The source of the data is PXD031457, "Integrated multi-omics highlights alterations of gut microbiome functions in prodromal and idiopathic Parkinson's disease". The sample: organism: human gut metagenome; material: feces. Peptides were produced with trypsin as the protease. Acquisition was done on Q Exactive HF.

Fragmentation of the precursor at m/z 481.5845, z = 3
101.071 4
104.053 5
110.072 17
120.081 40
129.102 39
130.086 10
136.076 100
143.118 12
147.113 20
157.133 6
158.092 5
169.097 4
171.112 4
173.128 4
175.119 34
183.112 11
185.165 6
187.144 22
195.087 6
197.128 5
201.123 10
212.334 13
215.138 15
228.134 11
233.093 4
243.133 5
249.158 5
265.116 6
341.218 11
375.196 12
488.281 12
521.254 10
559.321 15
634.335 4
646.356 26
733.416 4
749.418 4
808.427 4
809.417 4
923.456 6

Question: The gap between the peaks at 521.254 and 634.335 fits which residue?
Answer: Delta = 113.081; match: leucine or isoleucine (L/I) (residue mass 113.084).

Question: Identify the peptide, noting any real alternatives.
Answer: GHTAPGLYSALAQ[Deamidated]R
Reliability: confident

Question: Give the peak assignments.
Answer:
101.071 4 none
104.053 5 none
110.072 17 H immonium
120.081 40 none
129.102 39 none
130.086 10 none
136.076 100 Y immonium
143.118 12 int GL-CO
147.113 20 none
157.133 6 none
158.092 5 y1-NH3
169.097 4 int AP
171.112 4 int GL
173.128 4 none
175.119 34 y1
183.112 11 none
185.165 6 none
187.144 22 none
195.087 6 b2
197.128 5 none
201.123 10 none
212.334 13 none
215.138 15 none
228.134 11 none
233.093 4 none
243.133 5 none
249.158 5 none
265.116 6 none
341.218 11 none
375.196 12 y3
488.281 12 y4
521.254 10 b6
559.321 15 y5
634.335 4 b7
646.356 26 y6
733.416 4 none
749.418 4 none
808.427 4 none
809.417 4 y7
923.456 6 none

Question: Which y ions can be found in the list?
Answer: y1, y3, y4, y5, y6 and y7.